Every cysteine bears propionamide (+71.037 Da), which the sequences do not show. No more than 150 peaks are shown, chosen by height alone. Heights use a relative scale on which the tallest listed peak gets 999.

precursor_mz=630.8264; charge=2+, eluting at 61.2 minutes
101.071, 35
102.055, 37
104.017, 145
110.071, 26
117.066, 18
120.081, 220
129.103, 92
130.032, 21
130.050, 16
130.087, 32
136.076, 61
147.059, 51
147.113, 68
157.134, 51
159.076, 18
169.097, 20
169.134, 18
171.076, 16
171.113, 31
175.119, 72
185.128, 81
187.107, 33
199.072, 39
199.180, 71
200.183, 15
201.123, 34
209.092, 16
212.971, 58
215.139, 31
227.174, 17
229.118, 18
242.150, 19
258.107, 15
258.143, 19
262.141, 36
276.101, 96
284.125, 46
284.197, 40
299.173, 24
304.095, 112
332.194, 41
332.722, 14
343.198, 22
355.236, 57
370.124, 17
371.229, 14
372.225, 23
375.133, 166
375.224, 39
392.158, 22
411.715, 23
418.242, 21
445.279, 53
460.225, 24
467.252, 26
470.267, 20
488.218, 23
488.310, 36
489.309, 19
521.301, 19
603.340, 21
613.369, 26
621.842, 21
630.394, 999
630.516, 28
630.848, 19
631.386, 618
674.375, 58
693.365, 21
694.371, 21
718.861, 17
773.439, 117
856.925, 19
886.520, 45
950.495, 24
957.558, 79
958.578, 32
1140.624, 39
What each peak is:
y1 +K	147.113
y2 +D	262.141
y3 +L	375.224
y4 +I	488.310
y5 +D	603.340
y6 +A	674.375
y7 +V	773.439
y8 +I	886.520
y9 +A	957.558
b2 +CE	304.095
b3 +A	375.133
b4 +I	488.218
y1-H2O	129.103
y1-NH3	130.087
a1	147.059
a2	276.101
a4	460.225
internal AIV	284.197
internal AIVA	355.236
imm(E)	102.055
y4 isotope	489.309
Sequences that fit:
1) CEAIVADILDK (99%)
Modifications: only the fixed ones
Elemental formula: C54H93N13O19S
Calculated mass: 1259.6431 Da
Bonds covered: 9 of 10
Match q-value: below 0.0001
Neutral mass: 1259.638 Da
Order not shown by the fragments: C1-E2

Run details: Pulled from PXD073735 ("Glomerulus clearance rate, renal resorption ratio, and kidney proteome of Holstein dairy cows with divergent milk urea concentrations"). The sample was sourced from Bos taurus. Experimental condition: strain: German Holstein; material: kidney cortex and medulla; medium: total mixed ration, 15% crude protein. The peptides result from digestion with trypsin. Source instrument: Q Exactive HF.